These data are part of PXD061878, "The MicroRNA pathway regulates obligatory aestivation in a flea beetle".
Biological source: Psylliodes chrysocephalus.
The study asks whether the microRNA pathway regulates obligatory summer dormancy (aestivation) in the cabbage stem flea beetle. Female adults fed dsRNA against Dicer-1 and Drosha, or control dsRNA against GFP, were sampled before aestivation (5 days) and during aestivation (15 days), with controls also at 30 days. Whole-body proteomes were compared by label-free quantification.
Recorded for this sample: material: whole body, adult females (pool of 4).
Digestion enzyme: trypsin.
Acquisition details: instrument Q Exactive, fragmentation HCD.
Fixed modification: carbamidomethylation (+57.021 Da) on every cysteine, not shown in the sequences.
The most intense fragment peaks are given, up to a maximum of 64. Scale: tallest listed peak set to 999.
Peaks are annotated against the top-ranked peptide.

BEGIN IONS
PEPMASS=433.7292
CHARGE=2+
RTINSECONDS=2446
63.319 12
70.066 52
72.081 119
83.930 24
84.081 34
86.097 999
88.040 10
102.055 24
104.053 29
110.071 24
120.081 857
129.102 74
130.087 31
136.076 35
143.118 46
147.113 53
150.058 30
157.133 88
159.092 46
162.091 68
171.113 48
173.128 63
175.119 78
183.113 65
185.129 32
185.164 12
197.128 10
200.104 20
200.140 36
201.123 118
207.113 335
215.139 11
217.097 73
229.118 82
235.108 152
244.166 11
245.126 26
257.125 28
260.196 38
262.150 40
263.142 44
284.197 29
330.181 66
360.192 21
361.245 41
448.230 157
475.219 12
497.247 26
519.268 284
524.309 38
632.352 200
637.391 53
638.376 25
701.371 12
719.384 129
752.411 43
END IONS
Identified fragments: y1 +R = 175.119; y2 +S = 262.150; y3 +W = 448.230; y4 +A = 519.268; y5 +L = 632.352; y6 +S = 719.384; y6^2+ = 360.192; b2 +FS = 235.108; y2-NH3 = 245.126; y6-H2O = 701.371; b2-H2O = 217.097; b3-H2O = 330.181; a2 = 207.113; internal LA-CO = 157.133; internal SL-CO = 173.128; internal SL-H2O = 183.113; internal LA = 185.129; internal SL = 201.123; Imm-L/I = 86.097; Imm-F = 120.081; Imm-W = 159.092
Candidate sequences: {"FSLAWSR": "high"}
Molecular formula: C41H59N11O10
Cleavages seen: 6 of 6